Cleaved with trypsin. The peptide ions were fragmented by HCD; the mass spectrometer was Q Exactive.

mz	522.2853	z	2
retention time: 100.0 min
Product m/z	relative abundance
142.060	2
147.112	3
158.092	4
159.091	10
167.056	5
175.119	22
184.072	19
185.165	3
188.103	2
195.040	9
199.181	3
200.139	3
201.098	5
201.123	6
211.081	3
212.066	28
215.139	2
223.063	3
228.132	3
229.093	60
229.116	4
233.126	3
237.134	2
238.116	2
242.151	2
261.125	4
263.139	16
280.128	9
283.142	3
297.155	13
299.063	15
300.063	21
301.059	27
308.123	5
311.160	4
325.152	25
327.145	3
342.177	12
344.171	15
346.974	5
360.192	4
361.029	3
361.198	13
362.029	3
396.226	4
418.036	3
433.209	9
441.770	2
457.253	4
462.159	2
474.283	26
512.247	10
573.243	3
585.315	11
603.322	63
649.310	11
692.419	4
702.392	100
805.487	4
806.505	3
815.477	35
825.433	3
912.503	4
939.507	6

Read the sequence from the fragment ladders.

Precursor m/z 522.2853 at 2+ works out to 1042.556 Da neutral mass.

The y ions, taken from the C-terminus, build up from water plus a proton (19.018):
y1 175.119: +156.101 = R
y2 361.198: +186.079 = W
y3 474.283: +113.085 = L/I
y4 603.322: +129.039 = E
y5 702.392: +99.070 = V
y6 815.477: +113.085 = L/I
Difference between MH+ and the last y ion: 228.09 = a gap that may be M + P, or N + N (this step gives no order)

The b series is read from the N-terminus and starts from a proton (1.007):
b2 229.093: +228.086 = a gap that may be M + P, or N + N (this step gives no order)
b3 342.177: +113.084 = L/I

Together the steps give <gap 228.086>LVELWR, with each open stretch written as its mass. Mass does not tell L from I, so L stands for either.

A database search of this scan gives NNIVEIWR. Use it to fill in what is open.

228.086: NN, 228.086 by calculation
The peptide's calculated mass is 1042.556 Da.

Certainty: confident, 99%
Fragment assignments:
ion	m/z
y1-17	158.092
Imm-W	159.091
y1	175.119
int NI-28	200.139
a2	201.098
int VE-28	201.123
b2-18	211.081
b2-17	212.066
int NI	228.132
b2	229.093
int VE	229.116
b3-17	325.152
b3	342.177
y2-17	344.171
y2	361.198
y3-17	457.253
y3	474.283
y4-18	585.315
y4	603.322
y5	702.392
y6	815.477